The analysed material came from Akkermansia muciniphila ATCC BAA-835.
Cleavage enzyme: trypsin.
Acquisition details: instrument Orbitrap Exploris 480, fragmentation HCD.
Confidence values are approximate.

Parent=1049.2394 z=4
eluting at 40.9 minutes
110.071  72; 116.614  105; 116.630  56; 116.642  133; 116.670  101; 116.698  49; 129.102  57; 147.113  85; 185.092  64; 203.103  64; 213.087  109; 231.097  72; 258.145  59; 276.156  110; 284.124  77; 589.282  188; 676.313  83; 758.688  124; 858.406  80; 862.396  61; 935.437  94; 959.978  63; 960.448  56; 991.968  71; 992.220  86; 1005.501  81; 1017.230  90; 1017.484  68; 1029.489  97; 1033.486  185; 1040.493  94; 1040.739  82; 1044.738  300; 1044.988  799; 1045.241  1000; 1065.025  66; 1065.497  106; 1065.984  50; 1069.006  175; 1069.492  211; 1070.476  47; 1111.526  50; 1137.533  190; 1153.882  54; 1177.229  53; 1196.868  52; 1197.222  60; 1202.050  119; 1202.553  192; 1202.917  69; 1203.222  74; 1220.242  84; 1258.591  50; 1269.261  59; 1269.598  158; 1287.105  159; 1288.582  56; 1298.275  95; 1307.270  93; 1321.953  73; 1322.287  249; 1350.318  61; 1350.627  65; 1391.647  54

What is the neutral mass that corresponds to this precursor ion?
First m/z − 1.00728, then × 4: 4192.928 Da.

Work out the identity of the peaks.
{"y1": 147.113, "y2": 276.156, "y3++": 203.103, "y5": 589.282, "y6": 676.313, "y7": 862.396, "y17++": 1033.486, "y18++": 1069.006, "y19++": 1137.533, "y19+++": 758.688, "y20++": 1202.050, "y21++": 1258.591, "y22++": 1287.105, "y22+++": 858.406, "y31+++": 1177.229, "y32+++": 1220.242, "y33+++": 1269.261, "y34+++": 1298.275, "y35+++": 1321.953, "b2": 231.097, "b9": 1005.501, "b13": 1391.647, "b19++": 1029.489, "b30+++": 1111.526, "b32+++": 1202.553, "y1-H2O": 129.102, "y2-H2O": 258.145, "b2-H2O": 213.087, "b3-H2O": 284.124, "precursor-H2O++++": 1044.738, "precursor-NH3++++": 1044.988, "internal PS": 185.092, "Imm-H": 110.071, "precursor-NH3++++ isotope": 1045.241, "y33+++ isotope": 1269.598, "y35+++ isotope": 1322.287}

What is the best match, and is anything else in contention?
ETASFEALRPSSDMVGLEHAFNLATRENEEWSPSEEK
Confidence in the match: confident

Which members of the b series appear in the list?
b2, b9, b13, b19, b30 and b32.

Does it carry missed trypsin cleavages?
missed=1; after R26.

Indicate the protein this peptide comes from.
30S ribosomal protein S1 (Amuc_0247, B2UME1), residues 526 to 562.